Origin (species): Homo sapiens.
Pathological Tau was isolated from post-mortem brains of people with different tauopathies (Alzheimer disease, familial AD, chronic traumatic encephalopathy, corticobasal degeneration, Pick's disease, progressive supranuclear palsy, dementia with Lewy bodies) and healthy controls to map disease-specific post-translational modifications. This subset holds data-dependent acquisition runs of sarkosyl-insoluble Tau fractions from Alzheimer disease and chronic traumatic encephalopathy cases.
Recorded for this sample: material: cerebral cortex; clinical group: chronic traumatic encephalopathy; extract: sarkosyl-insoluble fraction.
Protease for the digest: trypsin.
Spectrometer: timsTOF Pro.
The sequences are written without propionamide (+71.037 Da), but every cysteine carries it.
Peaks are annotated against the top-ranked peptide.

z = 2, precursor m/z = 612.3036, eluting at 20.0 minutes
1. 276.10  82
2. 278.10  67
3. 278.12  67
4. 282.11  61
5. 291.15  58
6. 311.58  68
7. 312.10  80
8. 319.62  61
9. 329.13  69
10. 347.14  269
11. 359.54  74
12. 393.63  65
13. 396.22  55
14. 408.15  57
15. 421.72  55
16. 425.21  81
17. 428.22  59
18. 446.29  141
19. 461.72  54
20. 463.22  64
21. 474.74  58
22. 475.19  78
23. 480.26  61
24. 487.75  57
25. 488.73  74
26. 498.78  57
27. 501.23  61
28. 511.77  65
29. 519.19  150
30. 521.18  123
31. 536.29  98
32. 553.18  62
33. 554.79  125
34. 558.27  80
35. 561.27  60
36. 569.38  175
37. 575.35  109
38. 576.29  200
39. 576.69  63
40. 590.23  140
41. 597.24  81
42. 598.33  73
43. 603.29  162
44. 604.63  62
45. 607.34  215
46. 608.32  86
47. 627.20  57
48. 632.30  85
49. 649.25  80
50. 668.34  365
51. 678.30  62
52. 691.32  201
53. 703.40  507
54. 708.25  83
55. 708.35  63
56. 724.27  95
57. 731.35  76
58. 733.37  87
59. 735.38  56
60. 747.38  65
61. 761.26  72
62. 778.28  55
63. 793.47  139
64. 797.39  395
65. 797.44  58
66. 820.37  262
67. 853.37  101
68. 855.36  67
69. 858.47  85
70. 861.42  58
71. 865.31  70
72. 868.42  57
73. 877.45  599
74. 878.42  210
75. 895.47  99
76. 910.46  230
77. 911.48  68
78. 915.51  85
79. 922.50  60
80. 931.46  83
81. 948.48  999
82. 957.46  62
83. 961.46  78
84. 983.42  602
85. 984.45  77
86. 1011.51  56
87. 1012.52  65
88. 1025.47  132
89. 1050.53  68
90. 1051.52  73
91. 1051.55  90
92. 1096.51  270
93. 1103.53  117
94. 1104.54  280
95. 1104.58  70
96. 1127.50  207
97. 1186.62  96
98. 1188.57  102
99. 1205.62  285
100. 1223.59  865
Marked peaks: 276.10 (b2), 329.13 (b3-18), 347.14 (b3), 446.29 (y4), 474.74 (y8^2), 521.18 (b4), 575.35 (y5), 603.29 (precursor-18^2), 649.25 (b5), 703.40 (y6), 761.26 (b6-17), 778.28 (b6), 865.31 (b7), 877.45 (y7), 931.46 (y8-17), 948.48 (y8)
Ranked matches: {"CTACQESIVK": "90%"}
Mods: only the fixed ones
Calculated mass: 1222.5686 Da
Precursor mass error: +19.6 ppm
Matched intensity: 26%
Bonds covered: 6 of 9
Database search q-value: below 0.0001
Protein match: TNF receptor-associated factor 3 (TRAF3, Q13114)
Protein positions: 88-97
Measured neutral mass: 1222.593 Da
Order taken from the database: C1-T2, I8-K10